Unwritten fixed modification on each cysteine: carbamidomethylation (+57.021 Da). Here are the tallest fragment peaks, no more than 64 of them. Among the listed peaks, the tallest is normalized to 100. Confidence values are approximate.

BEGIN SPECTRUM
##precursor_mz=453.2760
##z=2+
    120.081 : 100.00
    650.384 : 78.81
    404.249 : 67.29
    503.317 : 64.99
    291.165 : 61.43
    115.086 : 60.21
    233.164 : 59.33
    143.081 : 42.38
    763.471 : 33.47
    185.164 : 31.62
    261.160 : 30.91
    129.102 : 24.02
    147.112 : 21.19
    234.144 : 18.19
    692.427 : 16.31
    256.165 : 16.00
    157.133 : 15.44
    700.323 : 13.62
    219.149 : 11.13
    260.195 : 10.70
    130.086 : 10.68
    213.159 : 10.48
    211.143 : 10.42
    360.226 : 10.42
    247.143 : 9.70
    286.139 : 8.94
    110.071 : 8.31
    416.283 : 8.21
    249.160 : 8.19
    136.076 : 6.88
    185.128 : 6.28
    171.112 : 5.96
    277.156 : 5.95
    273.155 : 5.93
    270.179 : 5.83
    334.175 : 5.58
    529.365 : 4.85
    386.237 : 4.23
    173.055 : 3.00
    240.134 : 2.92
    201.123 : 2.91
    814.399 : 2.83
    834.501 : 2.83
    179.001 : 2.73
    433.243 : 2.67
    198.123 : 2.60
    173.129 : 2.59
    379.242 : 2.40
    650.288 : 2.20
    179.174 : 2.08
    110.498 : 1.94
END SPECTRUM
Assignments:
ion	m/z
y1	147.112
y2	234.144
y3	291.165
y4	404.249
y5	503.317
y6	650.384
y7	763.471
y8	834.501
b2	143.081
b3	256.165
y1-H2O	129.102
y1-NH3	130.086
y3-H2O	273.155
y4-H2O	386.237
a2	115.086
AI-CO internal	157.133
IG internal	171.112
AI internal	185.128
VI-CO internal	185.164
VI internal	213.159
FV-CO internal	219.149
IF-CO internal	233.164
FV internal	247.143
IF internal	261.160
VIG internal	270.179
IFV internal	360.226
immonium F	120.081
Best match: AAIFVIGSK 0.99
Calculated mass: 904.5382 Da
Share of listed intensity explained: 85%
Cleavages seen: 8 of 8
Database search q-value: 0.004
Observed mass: 904.537 Da

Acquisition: The proteins had been digested by trypsin. Run on Q Exactive. Note that fragments of known charge are reported as if singly charged.